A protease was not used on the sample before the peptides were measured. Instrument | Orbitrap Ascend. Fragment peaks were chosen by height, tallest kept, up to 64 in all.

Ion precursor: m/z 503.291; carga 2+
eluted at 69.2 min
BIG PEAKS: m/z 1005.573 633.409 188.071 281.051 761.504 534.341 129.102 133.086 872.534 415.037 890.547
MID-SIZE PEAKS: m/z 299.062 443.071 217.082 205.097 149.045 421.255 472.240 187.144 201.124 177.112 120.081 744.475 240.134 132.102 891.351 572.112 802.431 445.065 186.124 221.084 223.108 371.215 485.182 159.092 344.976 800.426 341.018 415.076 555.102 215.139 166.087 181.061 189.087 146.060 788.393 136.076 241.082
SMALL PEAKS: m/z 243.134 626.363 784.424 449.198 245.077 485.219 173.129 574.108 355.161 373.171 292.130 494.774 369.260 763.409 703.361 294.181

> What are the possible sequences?
DEKVLRVF
Conf.: 99%
Next best: n/a

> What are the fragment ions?
prec = 1005.573 | y5 = 633.409 | y6 = 761.504 | y4 = 534.341 | y7-H2O = 872.534 | y7 = 890.547 | a2 = 217.082 | y3 = 421.255 | b4 = 472.240 | imm. F = 120.081 | y6-NH3 = 744.475 | b6++ = 371.215 | y1 = 166.087 | b2 = 245.077 | b3-H2O = 355.161 | b3 = 373.171 | prec-NH3++ = 494.774 | internal VLR = 369.260

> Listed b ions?
b2, b3, b4 and b6.

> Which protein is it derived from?
Elongator complex protein 2 (ELP2, Q6IA86), residues 457 to 464.

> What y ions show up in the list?
y1, y3, y4, y5, y6 and y7.

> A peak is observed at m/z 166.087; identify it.
m/z 166.087 is due to y1, that is, the last residue (F), charge 1+.